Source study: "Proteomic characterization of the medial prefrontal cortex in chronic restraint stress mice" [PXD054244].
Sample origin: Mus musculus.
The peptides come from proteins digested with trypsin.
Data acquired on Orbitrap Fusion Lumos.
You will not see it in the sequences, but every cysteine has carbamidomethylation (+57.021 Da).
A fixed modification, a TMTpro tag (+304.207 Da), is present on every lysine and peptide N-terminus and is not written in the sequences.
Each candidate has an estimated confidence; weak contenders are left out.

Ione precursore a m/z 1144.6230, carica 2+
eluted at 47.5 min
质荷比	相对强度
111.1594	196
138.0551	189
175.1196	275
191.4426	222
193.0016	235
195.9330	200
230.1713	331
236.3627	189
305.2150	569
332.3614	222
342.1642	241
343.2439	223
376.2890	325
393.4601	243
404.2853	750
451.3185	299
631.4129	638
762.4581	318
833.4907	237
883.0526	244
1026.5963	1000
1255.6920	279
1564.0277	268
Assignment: VLNMAAENDANIAIVGNVR
Reliability: high
Molecular formula: C91[13C]7H167N27[15N]2O31S
Calculated monoisotopic mass: 2287.2279 Da
Precursor error: +1.5 ppm
Protein: Neurexin-1 (Nrxn1, Q9CS84)
Organism: Mus musculus
Neutral mass: 2287.231 Da
Order taken from the database: L2-N3, A6-E7, N8-V18
Peak labels: 175.1196 (y1), 305.2150 (intact tag), 376.2890 (a1), 404.2853 (b1), 631.4129 (b3), 762.4581 (b4), 833.4907 (b5), 1255.6920 (y12)